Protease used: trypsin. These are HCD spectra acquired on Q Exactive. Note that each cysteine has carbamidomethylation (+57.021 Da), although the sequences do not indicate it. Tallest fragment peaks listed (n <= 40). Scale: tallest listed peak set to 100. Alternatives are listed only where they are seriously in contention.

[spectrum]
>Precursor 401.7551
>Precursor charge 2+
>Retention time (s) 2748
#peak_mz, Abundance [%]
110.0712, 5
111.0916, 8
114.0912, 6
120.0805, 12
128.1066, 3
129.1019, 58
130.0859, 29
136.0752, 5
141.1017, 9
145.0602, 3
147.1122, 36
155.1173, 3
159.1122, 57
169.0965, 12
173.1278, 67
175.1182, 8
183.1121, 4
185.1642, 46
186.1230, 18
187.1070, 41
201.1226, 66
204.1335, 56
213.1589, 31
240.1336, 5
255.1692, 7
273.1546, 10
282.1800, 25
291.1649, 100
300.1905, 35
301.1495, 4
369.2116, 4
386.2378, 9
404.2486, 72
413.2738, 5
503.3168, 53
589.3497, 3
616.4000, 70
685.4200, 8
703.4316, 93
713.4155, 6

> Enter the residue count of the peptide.
A total of 8 residues.

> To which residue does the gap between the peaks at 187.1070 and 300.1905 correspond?
A difference of 113.0835 is observed; it matches leucine or isoleucine (L/I), residue mass 113.0841.

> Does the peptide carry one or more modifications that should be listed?
Nope.

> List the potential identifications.
VSLVLSGK
Probability correct: 99%

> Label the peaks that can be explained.
* 147.1122 = y1+ +K
* 204.1335 = y2+ +G
* 291.1649 = y3+ +S
* 404.2486 = y4+ +L
* 503.3168 = y5+ +V
* 616.4000 = y6+ +L
* 703.4316 = y7+ +S
* 187.1070 = b2+ +VS
* 300.1905 = b3+ +L
* 129.1019 = y1-H2O+
* 130.0859 = y1-NH3+
* 186.1230 = y2-H2O+
* 273.1546 = y3-H2O+
* 386.2378 = y4-H2O+
* 685.4200 = y7-H2O+
* 169.0965 = b2-H2O+
* 282.1800 = b3-H2O+
* 159.1122 = a2+
* 145.0602 = int. SG
* 173.1278 = int. SL-CO
* 183.1121 = int. SL-H2O
* 185.1642 = int. LV-CO
* 201.1226 = int. SL
* 213.1589 = int. LV
* 413.2738 = int. SLVL

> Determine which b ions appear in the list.
b2 and b3.

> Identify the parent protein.
Cyanate hydratase (Bm10909, A0A0J9Y2G5), residues 151 to 158.

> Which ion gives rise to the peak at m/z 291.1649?
Peak at m/z 291.1649, assigned y3+: the last 3 residues (SGK), charge 1+.